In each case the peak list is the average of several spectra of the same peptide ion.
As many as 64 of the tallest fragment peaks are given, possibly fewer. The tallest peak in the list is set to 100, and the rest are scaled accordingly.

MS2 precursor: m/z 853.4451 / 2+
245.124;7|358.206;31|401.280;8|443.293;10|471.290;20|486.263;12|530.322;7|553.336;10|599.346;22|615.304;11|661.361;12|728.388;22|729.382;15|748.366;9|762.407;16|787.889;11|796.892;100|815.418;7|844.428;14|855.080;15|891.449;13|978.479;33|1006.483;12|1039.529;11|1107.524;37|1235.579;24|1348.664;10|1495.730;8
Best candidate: IPFLQESETMELLR
How sure: near certain
Modifications: none
Intensity explained: 91%
Cleavages seen: 11 of 13
Order taken from the database: L12-R14
Peak labels: {"internal PF": 245.124, "b(3)": 358.206, "y(3)": 401.280, "a(4)": 443.293, "b(4)": 471.290, "internal PFLQ": 486.263, "y(4)": 530.322, "b(5)": 599.346, "internal PFLQE": 615.304, "y(5)": 661.361, "b(6)": 728.388, "b(6)+i": 729.382, "y(12)^2": 748.366, "y(6)": 762.407, "y(13)-H2O^2": 787.889, "y(13)^2": 796.892, "b(7)": 815.418, "precursor-H2O^2": 844.428, "y(7)": 891.449, "y(8)": 978.479, "y(9)": 1107.524, "y(10)": 1235.579, "y(11)": 1348.664, "y(12)": 1495.730}

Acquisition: The sample analysed here came from Zea mays. The fragments were produced by CID.